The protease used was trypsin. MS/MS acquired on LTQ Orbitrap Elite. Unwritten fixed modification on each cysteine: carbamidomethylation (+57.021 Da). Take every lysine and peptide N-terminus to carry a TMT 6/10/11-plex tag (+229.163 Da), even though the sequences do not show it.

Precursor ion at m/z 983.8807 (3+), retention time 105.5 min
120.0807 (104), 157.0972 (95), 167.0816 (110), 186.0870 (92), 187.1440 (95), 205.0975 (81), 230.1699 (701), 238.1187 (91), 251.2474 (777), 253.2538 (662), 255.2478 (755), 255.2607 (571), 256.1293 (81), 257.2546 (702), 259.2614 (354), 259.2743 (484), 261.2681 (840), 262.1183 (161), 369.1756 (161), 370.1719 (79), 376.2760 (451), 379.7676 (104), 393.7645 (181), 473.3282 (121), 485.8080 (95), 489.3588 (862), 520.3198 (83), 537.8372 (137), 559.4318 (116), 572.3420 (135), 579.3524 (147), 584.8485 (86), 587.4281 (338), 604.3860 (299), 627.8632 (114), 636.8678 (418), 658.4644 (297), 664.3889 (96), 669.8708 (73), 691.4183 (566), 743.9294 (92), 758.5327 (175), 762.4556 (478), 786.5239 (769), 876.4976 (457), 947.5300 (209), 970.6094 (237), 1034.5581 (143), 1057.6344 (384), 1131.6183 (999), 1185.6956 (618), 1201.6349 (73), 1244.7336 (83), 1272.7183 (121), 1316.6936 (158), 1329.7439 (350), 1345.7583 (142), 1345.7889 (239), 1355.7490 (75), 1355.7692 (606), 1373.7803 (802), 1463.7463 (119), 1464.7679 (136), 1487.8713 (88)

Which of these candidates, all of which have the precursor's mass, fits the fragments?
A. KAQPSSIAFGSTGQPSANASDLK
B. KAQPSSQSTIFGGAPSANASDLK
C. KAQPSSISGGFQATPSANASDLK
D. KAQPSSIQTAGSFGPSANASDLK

B (KAQPSSQSTIFGGAPSANASDLK). Totals of matched b and y ions: 17 for A, 23 for B, 16 for C and 16 for D.

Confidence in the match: 99%
Fragment ions: imm(F) 120.0807, internal-AN 186.0870, internal-FG 205.0975, intact tag 230.1699, internal-APS-H2O 238.1187, internal-APS 256.1293, internal-FGG 262.1183, internal-PSAN 370.1719, y1 376.2760, b3²⁺ 393.7645, b5²⁺ 485.8080, y2 489.3588, b6-H2O²⁺ 520.3198, a1 559.4318, b1 587.4281, y3 604.3860, b8-H2O²⁺ 627.8632, b8²⁺ 636.8678, b2 658.4644, y4 691.4183, b10²⁺ 743.9294, a3 758.5327, y5 762.4556, b3 786.5239, y6 876.4976, y7 947.5300, b5 970.6094, y8 1034.5581, b6 1057.6344, y9 1131.6183, b7 1185.6956, a8 1244.7336, b8 1272.7183, y12 1316.6936, a9 1345.7889, b9-H2O 1355.7692, b9 1373.7803, y13 1463.7463